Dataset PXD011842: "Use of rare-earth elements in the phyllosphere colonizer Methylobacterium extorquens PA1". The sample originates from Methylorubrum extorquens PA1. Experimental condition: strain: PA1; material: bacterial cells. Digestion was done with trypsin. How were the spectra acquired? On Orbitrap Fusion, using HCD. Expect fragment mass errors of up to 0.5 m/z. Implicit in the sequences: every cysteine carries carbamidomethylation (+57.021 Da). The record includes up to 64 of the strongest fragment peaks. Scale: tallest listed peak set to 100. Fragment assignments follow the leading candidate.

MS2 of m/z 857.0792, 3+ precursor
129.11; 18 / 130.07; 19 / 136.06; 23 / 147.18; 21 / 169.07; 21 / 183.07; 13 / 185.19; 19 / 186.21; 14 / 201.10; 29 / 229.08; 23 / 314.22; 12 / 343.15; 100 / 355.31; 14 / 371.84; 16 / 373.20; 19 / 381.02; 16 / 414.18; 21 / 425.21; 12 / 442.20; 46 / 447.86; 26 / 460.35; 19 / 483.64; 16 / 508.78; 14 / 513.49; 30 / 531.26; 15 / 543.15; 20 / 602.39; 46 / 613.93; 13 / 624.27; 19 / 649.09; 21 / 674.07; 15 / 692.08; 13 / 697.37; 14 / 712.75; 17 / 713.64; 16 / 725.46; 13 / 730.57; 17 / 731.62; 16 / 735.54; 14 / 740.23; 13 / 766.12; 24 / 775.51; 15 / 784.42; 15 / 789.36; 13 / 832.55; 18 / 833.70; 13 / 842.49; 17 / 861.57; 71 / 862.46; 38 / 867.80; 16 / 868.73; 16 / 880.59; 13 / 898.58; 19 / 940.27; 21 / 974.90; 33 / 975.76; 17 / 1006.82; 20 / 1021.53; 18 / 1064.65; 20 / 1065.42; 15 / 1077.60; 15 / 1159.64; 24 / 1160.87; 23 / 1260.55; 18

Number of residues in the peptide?
Length: 23 residues.

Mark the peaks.
y1 +K	147.18
y3 +LL	373.20
y4 +S	460.35
y5 +A	531.26
y6 +A	602.39
y7 +Q	730.57
y8 +M	861.57
y11 +GQI	1159.64
y19^2	1064.65
b2 +DL	229.08
b3 +N	343.15
b4 +V	442.20
b9	1021.53
y1-H2O	129.11
y1-NH3	130.07
y3-H2O	355.31
b4-NH3	425.21
b6-NH3	624.27
b13-H2O^2	725.46
b14-H2O^2	789.36
a2	201.10
immonium Y	136.06
y8 iso1	862.46

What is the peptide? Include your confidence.
DLNVAQCGYCQTGQIMQAASLLK (confidence 99%)